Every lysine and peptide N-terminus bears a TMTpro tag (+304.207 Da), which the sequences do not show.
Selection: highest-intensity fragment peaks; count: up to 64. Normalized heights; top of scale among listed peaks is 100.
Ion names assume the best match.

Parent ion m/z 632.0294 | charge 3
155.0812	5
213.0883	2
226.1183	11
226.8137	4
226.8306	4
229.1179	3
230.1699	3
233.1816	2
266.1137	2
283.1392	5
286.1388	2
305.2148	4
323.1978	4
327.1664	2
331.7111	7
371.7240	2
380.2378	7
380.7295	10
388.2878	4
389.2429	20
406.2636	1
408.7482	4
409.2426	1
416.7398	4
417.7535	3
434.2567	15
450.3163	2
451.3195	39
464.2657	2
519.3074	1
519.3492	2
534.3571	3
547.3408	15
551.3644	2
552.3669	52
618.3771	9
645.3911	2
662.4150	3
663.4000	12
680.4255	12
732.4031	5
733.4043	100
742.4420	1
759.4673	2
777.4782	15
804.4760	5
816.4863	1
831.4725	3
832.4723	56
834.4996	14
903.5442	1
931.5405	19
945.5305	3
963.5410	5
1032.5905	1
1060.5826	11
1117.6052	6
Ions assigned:
ion	m/z
y1	451.3195
y2	552.3669
y3	680.4255
y4	777.4782
y4++	389.2429
y5	834.4996
y5++	417.7535
y6	963.5410
b1	434.2567
b2	547.3408
b3	618.3771
b4	733.4043
b5	832.4723
b6	931.5405
b7	1060.5826
b8	1117.6052
y2-H2O	534.3571
y3-H2O	662.4150
y3-NH3	663.4000
y3-H2O++	331.7111
y4-H2O	759.4673
y4-H2O++	380.2378
y4-NH3++	380.7295
y5-H2O	816.4863
y5-H2O++	408.7482
y5-NH3++	409.2426
y6-H2O	945.5305
a1	406.2636
a2	519.3492
a5	804.4760
a6	903.5442
a7	1032.5905
int. GP	155.0812
int. PQ	226.1183
int. VE	229.1179
int. GPQ	283.1392
int. ADV	286.1388
int. PQT	327.1664
whole tag	305.2148
Proposed peptides:
* EIADVVEGPQTK: 0.99
Theoretical neutral mass: 1893.0704 Da
Precursor mass error: -2.1 ppm
Matched intensity: 91%
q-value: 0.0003

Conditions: The sample was prepared from Bdellovibrio bacteriovorus HD100. Experimental condition: strain: HD100 and K-12 MG1655; material: cell pellet; genotype: wild type; medium: Ca/HEPES buffer. The proteins underwent trypsin digestion. Source instrument: Orbitrap Fusion Lumos.